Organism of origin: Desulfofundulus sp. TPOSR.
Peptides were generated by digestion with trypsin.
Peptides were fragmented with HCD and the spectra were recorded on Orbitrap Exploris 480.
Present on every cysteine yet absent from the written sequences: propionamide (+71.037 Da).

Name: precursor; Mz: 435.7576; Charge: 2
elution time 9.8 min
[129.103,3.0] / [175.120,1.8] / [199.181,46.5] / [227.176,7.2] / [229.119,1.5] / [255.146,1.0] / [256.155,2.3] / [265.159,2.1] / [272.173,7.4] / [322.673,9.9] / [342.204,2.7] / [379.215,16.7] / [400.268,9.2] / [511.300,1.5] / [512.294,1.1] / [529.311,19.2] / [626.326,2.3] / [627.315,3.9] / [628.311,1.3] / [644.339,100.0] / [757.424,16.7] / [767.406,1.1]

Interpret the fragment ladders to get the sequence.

Precursor neutral mass is 869.501 Da (m/z 435.7576, charge state 2+).

Series: y; read from: C-terminus; start: water plus a proton (19.018):
y1 175.120: +156.102 = R
y2 272.173: +97.053 = P
y3 400.268: +128.095 = K
y4 529.311: +129.043 = E
y5 644.339: +115.028 = D
y6 757.424: +113.085 = L/I
From the last y ion to the intact peptide (MH+): 113.08 = L/I

With a proton (1.007) as the starting point, the b ladder from the N-terminus reads:
b2 227.176: +226.169 = maybe L/I + L/I
b3 342.204: +115.028 = D

Matched to LIDEKPR, 869.497 Da calc. Telling L from I takes more than these masses.

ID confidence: near certain
Fragment assignments: 175.120 y1+ +R, 272.173 y2+ +P, 400.268 y3+ +K, 529.311 y4+ +E, 265.159 y4++, 644.339 y5+ +D, 322.673 y5++, 757.424 y6+ +I, 379.215 y6++, 227.176 b2+ +LI, 342.204 b3+ +D, 255.146 y2-NH3+, 511.300 y4-H2O+, 256.155 y4-H2O++, 626.326 y5-H2O+, 627.315 y5-NH3+, 199.181 a2+, 229.119 internal-ID